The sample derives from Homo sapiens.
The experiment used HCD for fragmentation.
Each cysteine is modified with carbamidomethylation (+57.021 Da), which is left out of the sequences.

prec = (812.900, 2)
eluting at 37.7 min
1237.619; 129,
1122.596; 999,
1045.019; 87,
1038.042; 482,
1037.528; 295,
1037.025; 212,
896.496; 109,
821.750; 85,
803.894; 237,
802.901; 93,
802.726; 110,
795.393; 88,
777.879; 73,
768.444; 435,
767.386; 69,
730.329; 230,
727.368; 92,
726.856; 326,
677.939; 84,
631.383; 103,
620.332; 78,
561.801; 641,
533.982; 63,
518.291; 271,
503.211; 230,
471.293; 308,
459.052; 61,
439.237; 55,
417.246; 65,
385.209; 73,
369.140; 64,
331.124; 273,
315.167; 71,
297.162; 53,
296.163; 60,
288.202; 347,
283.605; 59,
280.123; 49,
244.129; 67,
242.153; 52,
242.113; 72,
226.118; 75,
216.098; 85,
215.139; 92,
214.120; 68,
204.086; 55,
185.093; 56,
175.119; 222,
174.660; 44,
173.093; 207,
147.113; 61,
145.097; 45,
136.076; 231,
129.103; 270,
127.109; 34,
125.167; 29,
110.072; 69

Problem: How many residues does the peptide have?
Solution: 14 amino acid residues.

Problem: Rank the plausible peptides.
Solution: ATSQDPEQHLTELR - confident

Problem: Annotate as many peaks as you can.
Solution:
- y(1), 175.12
- y(2), 288.20
- y(3), 417.25
- y(4), 518.29
- y(5), 631.38
- y(6), 768.44
- y(7), 896.50
- y(9), 1122.60
- y(9)++, 561.80
- y(10), 1237.62
- y(12)++, 726.86
- b(2), 173.09
- b(5), 503.21
- b(3)-H2O, 242.11
- a(2), 145.10
- prec-H2O++, 803.89
- LT internal, 215.14
- SQ internal, 216.10
- SQD internal, 331.12
- H immonium, 110.07

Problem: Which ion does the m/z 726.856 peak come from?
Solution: The ion y(12)++ accounts for m/z 726.856: the last 12 residues (SQDPEQHLTELR), charge 2+.